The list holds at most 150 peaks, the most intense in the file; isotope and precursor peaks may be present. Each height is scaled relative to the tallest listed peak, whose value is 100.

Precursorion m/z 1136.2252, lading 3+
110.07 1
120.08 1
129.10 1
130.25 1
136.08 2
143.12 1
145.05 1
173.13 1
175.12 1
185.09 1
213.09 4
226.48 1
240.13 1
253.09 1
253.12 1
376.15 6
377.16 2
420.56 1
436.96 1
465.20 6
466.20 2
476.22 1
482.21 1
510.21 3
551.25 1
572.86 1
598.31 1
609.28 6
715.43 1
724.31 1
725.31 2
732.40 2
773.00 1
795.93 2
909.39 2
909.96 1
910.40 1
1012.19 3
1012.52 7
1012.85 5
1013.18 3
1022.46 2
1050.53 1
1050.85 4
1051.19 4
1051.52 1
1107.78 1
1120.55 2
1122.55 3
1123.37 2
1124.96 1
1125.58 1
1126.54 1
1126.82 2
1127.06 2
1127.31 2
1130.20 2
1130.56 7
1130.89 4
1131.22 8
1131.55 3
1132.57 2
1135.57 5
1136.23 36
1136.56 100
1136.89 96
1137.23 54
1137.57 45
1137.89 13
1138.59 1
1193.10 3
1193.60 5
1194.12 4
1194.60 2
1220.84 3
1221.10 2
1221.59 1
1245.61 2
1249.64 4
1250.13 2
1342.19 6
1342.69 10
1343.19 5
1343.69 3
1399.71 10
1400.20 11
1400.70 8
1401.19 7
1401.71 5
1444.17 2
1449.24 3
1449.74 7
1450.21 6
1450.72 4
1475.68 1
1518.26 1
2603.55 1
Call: AWDHVDGQILGQLRPLTEEEEEEGAGATLSR
Confidence: low
Observed mass: 3405.654 Da
Annotation: [(1136.56, "parent^3+i"), (1136.89, "parent^3+2i"), (1136.23, "parent^3"), (1400.20, "y26^2+i"), (1342.69, "y25^2+i"), (1399.71, "y26^2"), (1131.22, "parent-NH3^3+2i"), (1400.70, "y26^2+2i"), (1449.74, "y27^2+i"), (1130.56, "parent-NH3^3"), (1342.19, "y25^2"), (609.28, "b5"), (1193.60, "y22^2+i"), (1343.19, "y25^2+2i"), (1249.64, "y23^2"), (1130.89, "parent-NH3^3+i"), (1343.69, "y25^2+3i"), (1449.24, "y27^2"), (1193.10, "y22^2"), (510.21, "b4"), (1022.46, "b9"), (732.40, "y8"), (909.39, "b8"), (110.07, "imm. H"), (724.31, "b6"), (175.12, "y1")]

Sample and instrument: Sample source (organism): Homo sapiens. The digesting enzyme was trypsin. Note that fragmentation was by HCD.